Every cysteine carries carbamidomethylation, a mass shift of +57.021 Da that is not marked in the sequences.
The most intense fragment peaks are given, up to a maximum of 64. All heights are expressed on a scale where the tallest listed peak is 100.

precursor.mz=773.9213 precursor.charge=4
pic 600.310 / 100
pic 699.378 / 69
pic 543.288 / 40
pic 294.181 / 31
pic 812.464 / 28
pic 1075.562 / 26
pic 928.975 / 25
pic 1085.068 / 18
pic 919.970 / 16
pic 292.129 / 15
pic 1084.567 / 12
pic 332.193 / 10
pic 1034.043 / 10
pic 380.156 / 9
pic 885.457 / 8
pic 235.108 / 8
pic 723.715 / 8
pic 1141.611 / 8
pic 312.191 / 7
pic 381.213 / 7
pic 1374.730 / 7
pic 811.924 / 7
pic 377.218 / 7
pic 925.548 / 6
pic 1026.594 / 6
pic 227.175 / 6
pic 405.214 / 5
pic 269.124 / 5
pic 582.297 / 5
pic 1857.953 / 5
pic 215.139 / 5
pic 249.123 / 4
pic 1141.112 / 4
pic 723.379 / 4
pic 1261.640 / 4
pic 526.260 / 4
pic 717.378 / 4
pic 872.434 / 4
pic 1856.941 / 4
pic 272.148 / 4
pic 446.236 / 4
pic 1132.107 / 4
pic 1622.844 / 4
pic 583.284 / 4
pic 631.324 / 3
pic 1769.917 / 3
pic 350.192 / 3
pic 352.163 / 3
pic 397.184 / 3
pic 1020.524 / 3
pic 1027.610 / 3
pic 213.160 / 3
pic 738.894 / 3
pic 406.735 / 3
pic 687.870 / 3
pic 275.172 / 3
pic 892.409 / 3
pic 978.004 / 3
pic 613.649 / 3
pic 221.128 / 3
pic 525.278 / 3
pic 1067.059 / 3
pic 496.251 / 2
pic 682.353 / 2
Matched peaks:
213.160 internal LV
215.139 internal IT
221.128 internal TF-CO
227.175 internal II
235.108 b2
249.123 internal TF
269.124 internal GPN
272.148 y6++
275.172 y3
292.129 b3
294.181 internal PLT-H2O
312.191 internal PLT
332.193 y4
350.192 y8++
377.218 a4
397.184 internal PNGAG
405.214 b4
406.735 y9++
446.236 y5
526.260 y6-NH3
543.288 y6
583.284 y7-NH3
600.310 y7
631.324 b11++
682.353 y8-NH3
687.870 b12++
699.378 y8
723.379 b19+++
723.715 b19+++ M+1
811.924 b14++
812.464 y9
885.457 b15++
892.409 b8
919.970 b16-H2O++
925.548 y10
928.975 b16++
1026.594 y11
1034.043 b18++
1075.562 b19-H2O++
1084.567 b19++
1085.068 b19++ M+1
1132.107 b20-H2O++
1141.112 b20++
1141.611 b20++ M+1
1261.640 b11
1374.730 b12
1622.844 b14
1769.917 b15
1856.941 b16
1857.953 b16 M+1
Peptide: SFGIEDKDKQIITFFSPLTILVGPNGAGK 0.99
Chemical formula: C143H226N34O42
Theoretical neutral mass: 3091.6594 Da
Precursor mass error: -1.1 ppm
Intensity explained: 91%
Backbone bonds with an ion: 18 of 28
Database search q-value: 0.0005
Observed mass: 3091.656 Da
Order taken from the database: S1-F2, E5-D8, K9-I11, T13-F14, P17-L18, A27-K29

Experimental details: Biological source: Homo sapiens. Conditions of this sample: material: purified recombinant MRN complex with ATM and DNA; strain: Expi293F (expression host); treatment: BS3 crosslinking with 80 bp dsDNA, ATP and ATM; extract: in-gel trypsin digest. Proteins were subjected to digestion with trypsin. The data come from Orbitrap Exploris 480. Charge deconvolution was applied to those fragments whose charge was readable.